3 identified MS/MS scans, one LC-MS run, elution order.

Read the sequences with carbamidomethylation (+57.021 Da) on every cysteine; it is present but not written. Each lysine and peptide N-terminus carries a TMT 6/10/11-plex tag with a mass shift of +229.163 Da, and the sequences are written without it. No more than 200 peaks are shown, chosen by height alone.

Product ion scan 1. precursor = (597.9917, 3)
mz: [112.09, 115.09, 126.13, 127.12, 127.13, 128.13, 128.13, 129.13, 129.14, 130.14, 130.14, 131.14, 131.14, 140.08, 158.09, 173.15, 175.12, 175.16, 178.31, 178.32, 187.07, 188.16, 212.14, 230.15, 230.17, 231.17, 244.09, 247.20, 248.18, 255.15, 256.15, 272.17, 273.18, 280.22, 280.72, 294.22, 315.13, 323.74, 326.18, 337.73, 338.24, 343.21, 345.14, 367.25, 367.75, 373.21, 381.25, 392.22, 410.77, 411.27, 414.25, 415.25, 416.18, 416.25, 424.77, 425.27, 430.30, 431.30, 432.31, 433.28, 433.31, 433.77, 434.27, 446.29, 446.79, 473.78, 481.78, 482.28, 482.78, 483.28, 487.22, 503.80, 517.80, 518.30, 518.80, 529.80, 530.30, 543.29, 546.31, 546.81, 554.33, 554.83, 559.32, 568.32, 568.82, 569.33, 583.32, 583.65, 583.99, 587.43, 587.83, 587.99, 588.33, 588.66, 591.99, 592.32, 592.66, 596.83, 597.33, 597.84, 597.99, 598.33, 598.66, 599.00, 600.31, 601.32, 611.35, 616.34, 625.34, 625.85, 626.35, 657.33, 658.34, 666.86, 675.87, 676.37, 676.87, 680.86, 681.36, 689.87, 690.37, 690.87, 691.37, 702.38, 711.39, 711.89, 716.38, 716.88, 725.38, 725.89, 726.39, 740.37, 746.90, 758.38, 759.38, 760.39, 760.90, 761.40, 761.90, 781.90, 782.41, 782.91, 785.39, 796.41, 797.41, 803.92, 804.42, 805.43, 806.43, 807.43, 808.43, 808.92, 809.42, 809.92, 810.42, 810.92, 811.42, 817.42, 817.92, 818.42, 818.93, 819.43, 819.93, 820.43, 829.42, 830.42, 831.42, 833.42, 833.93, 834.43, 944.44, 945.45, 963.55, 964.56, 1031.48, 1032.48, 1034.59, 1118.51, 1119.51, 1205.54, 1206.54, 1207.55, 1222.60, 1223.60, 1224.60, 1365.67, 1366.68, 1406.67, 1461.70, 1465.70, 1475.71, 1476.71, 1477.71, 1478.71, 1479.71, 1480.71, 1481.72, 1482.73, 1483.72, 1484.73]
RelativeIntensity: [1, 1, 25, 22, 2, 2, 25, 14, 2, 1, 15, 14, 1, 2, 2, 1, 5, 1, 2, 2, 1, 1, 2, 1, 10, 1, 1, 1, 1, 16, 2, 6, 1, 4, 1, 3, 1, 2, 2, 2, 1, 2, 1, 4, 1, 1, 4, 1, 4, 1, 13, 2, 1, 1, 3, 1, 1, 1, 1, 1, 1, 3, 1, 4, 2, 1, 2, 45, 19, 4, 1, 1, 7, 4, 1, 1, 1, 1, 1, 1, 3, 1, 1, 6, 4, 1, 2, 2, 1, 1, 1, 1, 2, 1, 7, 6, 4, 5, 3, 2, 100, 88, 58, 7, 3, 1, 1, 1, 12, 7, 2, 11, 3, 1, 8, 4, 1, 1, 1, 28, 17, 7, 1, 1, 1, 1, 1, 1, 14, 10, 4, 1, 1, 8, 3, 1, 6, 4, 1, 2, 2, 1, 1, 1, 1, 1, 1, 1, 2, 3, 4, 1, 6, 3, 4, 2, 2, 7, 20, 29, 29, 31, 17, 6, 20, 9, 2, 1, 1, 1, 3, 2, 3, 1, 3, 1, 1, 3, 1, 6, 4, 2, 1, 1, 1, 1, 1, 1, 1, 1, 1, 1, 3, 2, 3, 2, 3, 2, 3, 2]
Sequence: KSSSDATGGEAAPR, probability 0.99
Fragment assignments: 112.09 -> R-NH3 immonium, 126.13 -> tag reporter, 127.12 -> tag reporter, 127.13 -> tag reporter, 128.13 -> tag reporter, 128.13 -> tag reporter, 129.13 -> tag reporter, 129.14 -> tag reporter, 130.14 -> tag reporter, 130.14 -> tag reporter, 131.14 -> tag reporter, 131.14 -> tag reporter, 158.09 -> y1-NH3, 175.12 -> y1, 187.07 -> int(DA), 230.17 -> cleaved tag, 231.17 -> cleaved tag M+1, 244.09 -> int(GGE), 255.15 -> y2-NH3, 256.15 -> y2-NH3 M+1, 272.17 -> y2, 273.18 -> y2 M+1, 294.22 -> b1²⁺, 315.13 -> int(GGEA), 326.18 -> y3-NH3, 337.73 -> b2²⁺, 338.24 -> b2²⁺ M+1, 343.21 -> y3, 345.14 -> int(DATG), 381.25 -> b3²⁺, 414.25 -> y4, 415.25 -> y4 M+1, 416.25 -> y4 M+2, 424.77 -> b4²⁺, 425.27 -> b4²⁺ M+1, 482.28 -> b5²⁺, 482.78 -> b5²⁺ M+1, 483.28 -> b5²⁺ M+2, 517.80 -> b6²⁺, 518.30 -> b6²⁺ M+1, 518.80 -> b6²⁺ M+2, 543.29 -> y5, 559.32 -> b7-H2O²⁺, 568.32 -> b7²⁺, 568.82 -> b7²⁺ M+1, 569.33 -> b7²⁺ M+2, 587.43 -> b1, 587.83 -> b8-H2O²⁺, 591.99 -> precursor-H2O³⁺, 592.32 -> precursor-H2O³⁺ M+1, 592.66 -> precursor-H2O³⁺ M+2, 597.99 -> precursor³⁺, 598.33 -> precursor³⁺ M+1, 598.66 -> precursor³⁺ M+2, 599.00 -> precursor³⁺ M+3, 600.31 -> y6, 601.32 -> y6 M+1, 616.34 -> b9-H2O²⁺, 625.34 -> b9²⁺, 625.85 -> b9²⁺ M+1, 626.35 -> b9²⁺ M+2, 657.33 -> y7, 658.34 -> y7 M+1, 680.86 -> b10-H2O²⁺, 681.36 -> b10-H2O²⁺ M+1, 689.87 -> b10²⁺, 690.37 -> b10²⁺ M+1, 690.87 -> b10²⁺ M+2, 691.37 -> b10²⁺ M+3, 716.38 -> b11-H2O²⁺, 716.88 -> b11-H2O²⁺ M+1, 725.38 -> b11²⁺, 725.89 -> b11²⁺ M+1, 726.39 -> b11²⁺ M+2, 740.37 -> y8-H2O, 758.38 -> y8, 759.38 -> y8 M+1, 760.39 -> y8 M+2, 760.90 -> b12²⁺, 761.40 -> b12²⁺ M+1, 761.90 -> b12²⁺ M+2, 809.42 -> b13²⁺, 829.42 -> y9, 830.42 -> y9 M+1, 831.42 -> y9 M+2, 944.44 -> y10, 945.45 -> y10 M+1, 963.55 -> b5, 964.56 -> b5 M+1, 1031.48 -> y11, 1032.48 -> y11 M+1, 1034.59 -> b6, 1118.51 -> y12, 1119.51 -> y12 M+1, 1205.54 -> y13, 1206.54 -> y13 M+1, 1207.55 -> y13 M+2

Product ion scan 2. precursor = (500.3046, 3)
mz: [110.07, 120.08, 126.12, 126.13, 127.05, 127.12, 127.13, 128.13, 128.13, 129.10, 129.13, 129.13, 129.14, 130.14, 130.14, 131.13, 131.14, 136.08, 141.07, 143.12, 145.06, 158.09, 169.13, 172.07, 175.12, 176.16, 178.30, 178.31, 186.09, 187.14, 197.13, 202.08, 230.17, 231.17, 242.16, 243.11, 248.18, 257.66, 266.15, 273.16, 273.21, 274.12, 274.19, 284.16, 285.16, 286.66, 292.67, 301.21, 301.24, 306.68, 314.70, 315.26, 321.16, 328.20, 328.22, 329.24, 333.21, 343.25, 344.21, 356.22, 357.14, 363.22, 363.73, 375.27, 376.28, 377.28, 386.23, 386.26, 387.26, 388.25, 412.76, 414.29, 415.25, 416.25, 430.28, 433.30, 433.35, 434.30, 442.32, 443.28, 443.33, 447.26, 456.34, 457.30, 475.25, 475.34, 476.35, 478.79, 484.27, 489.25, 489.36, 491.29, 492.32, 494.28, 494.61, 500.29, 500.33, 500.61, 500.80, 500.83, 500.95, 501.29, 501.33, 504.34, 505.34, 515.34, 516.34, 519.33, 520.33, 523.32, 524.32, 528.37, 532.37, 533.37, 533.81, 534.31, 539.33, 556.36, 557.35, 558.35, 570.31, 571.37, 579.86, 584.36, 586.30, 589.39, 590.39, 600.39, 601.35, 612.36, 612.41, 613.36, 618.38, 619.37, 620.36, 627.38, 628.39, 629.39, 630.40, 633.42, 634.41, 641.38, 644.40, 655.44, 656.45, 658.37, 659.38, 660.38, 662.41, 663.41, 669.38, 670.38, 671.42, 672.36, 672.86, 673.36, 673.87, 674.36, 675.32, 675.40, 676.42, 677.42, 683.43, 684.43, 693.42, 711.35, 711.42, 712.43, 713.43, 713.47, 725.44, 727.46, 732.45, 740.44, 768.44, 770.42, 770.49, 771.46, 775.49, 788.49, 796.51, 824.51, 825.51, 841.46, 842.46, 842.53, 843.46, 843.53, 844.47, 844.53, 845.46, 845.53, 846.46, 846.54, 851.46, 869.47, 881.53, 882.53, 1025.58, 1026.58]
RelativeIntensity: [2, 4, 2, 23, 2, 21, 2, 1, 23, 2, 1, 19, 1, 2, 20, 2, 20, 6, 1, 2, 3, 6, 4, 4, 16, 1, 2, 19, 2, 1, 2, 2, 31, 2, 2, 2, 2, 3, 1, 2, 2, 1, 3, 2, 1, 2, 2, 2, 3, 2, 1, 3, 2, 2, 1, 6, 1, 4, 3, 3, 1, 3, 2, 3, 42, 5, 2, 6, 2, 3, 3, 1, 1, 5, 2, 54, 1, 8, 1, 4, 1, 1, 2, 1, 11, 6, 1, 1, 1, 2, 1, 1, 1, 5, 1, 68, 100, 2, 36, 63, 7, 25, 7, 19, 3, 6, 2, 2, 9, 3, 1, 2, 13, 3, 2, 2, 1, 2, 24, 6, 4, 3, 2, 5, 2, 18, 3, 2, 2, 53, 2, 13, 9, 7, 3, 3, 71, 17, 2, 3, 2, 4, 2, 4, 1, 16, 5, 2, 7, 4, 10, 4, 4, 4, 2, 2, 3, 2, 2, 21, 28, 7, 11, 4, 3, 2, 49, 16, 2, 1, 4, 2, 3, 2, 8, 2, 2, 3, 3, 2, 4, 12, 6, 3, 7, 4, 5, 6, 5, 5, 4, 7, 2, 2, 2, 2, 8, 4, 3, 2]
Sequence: VGPEVLGNAGK, probability 0.99
Fragment assignments: 126.12 -> tag reporter, 126.13 -> tag reporter, 127.12 -> tag reporter, 127.13 -> tag reporter, 128.13 -> tag reporter, 128.13 -> tag reporter, 129.13 -> tag reporter, 129.13 -> tag reporter, 129.14 -> tag reporter, 130.14 -> tag reporter, 130.14 -> tag reporter, 131.13 -> tag reporter, 131.14 -> tag reporter, 230.17 -> cleaved tag, 231.17 -> cleaved tag M+1, 243.11 -> int(GNA), 285.16 -> int(LGN), 301.24 -> a1, 329.24 -> b1, 376.28 -> y1, 377.28 -> y1 M+1, 386.23 -> y6-NH3²⁺, 386.26 -> b2, 387.26 -> b2 M+1, 433.30 -> y2, 434.30 -> y2 M+1, 504.34 -> y3, 505.34 -> y3 M+1, 584.36 -> a4, 601.35 -> y4-NH3, 612.36 -> b4, 613.36 -> b4 M+1, 618.38 -> y4, 658.37 -> y5-NH3, 659.38 -> y5-NH3 M+1, 660.38 -> y5-NH3 M+2, 675.40 -> y5, 683.43 -> a5, 684.43 -> a5 M+1, 693.42 -> b5-H2O, 711.42 -> b5, 712.43 -> b5 M+1, 771.46 -> y6-NH3, 788.49 -> y6, 796.51 -> a6, 824.51 -> b6, 825.51 -> b6 M+1, 881.53 -> b7, 882.53 -> b7 M+1

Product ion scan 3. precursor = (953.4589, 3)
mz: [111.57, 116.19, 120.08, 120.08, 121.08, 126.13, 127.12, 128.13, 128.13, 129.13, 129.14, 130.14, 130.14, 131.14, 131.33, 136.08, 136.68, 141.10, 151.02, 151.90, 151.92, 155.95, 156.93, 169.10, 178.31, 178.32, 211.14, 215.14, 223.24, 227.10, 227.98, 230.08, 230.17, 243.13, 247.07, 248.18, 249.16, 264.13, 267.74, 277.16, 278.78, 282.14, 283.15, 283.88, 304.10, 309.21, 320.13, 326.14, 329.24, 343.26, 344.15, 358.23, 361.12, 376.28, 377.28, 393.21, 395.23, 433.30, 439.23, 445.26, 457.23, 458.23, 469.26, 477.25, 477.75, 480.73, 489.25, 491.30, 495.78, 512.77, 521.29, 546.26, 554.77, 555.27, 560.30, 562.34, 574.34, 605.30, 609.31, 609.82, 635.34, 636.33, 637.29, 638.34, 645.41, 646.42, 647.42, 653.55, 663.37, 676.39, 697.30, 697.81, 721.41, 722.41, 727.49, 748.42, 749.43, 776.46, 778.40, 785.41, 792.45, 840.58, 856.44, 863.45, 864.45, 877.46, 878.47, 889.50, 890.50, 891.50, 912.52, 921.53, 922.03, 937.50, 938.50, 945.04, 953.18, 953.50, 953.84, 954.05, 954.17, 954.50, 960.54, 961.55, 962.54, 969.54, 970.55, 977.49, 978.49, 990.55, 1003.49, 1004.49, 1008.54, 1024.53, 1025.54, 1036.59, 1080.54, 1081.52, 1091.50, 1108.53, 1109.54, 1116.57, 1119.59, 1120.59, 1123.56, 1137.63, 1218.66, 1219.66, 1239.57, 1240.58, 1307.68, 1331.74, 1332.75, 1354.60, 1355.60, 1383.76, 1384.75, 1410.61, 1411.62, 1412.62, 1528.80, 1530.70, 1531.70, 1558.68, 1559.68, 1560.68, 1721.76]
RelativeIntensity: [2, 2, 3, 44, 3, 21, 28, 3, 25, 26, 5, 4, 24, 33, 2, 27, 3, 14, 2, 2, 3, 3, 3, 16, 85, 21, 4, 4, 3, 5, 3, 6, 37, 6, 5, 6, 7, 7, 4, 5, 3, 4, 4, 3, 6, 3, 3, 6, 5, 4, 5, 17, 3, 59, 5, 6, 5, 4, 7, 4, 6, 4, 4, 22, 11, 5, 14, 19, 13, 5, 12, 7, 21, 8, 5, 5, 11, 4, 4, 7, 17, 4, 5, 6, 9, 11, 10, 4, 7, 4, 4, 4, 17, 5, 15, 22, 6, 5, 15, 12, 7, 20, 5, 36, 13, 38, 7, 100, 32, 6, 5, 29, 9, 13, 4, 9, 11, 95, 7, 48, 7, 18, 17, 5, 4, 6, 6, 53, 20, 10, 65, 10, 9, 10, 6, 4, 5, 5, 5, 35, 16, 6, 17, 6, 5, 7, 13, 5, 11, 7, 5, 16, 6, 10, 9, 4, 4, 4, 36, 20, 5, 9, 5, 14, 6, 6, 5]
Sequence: QYNLDNMMDGFYIAPAFM[+15.9949]DK, probability 0.99
Fragment assignments: 120.08 -> F immonium, 121.08 -> F immonium M+1, 126.13 -> tag reporter, 127.12 -> tag reporter, 128.13 -> tag reporter, 128.13 -> tag reporter, 129.13 -> tag reporter, 129.14 -> tag reporter, 130.14 -> tag reporter, 130.14 -> tag reporter, 131.14 -> tag reporter, 136.08 -> Y immonium, 230.17 -> cleaved tag, 304.10 -> int(MDG), 320.13 -> int(DGF), 358.23 -> b1, 361.12 -> int(DNM), 376.28 -> y1, 377.28 -> y1 M+1, 393.21 -> y4²⁺, 445.26 -> y6-CH4SO²⁺, 477.25 -> y6²⁺, 477.75 -> y6²⁺ M+1, 491.30 -> y2, 512.77 -> y7²⁺, 521.29 -> b2, 574.34 -> y3-CH4SO, 635.34 -> b3, 638.34 -> y3, 721.41 -> y4-CH4SO, 722.41 -> y4-CH4SO M+1, 748.42 -> b4, 749.43 -> b4 M+1, 785.41 -> y4, 792.45 -> y5-CH4SO, 856.44 -> y5, 863.45 -> b5, 864.45 -> b5 M+1, 889.50 -> y6-CH4SO, 890.50 -> y6-CH4SO M+1, 891.50 -> y6-CH4SO M+2, 960.54 -> y7-CH4SO, 961.55 -> y7-CH4SO M+1, 962.54 -> y7-CH4SO M+2, 977.49 -> b6, 978.49 -> b6 M+1, 1024.53 -> y7, 1025.54 -> y7 M+1, 1080.54 -> a7, 1091.50 -> b7-NH3, 1108.53 -> b7, 1109.54 -> b7 M+1, 1137.63 -> y8, 1239.57 -> b8, 1240.58 -> b8 M+1, 1354.60 -> b9, 1355.60 -> b9 M+1, 1383.76 -> y10-CH4SO, 1384.75 -> y10-CH4SO M+1, 1411.62 -> b10, 1412.62 -> b10 M+1, 1530.70 -> a11, 1531.70 -> a11 M+1, 1558.68 -> b11, 1559.68 -> b11 M+1, 1560.68 -> b11 M+2, 1721.76 -> b12

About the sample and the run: The sample was sourced from Arabidopsis thaliana. Recorded for this sample: strain: Col-4; material: seedlings; genotype: wild type; medium: half-strength Murashige and Skoog, 1% sucrose, agar; fraction: 5. Protease for the digest: trypsin. Peptides were fragmented with HCD and the spectra were recorded on Orbitrap Fusion Lumos.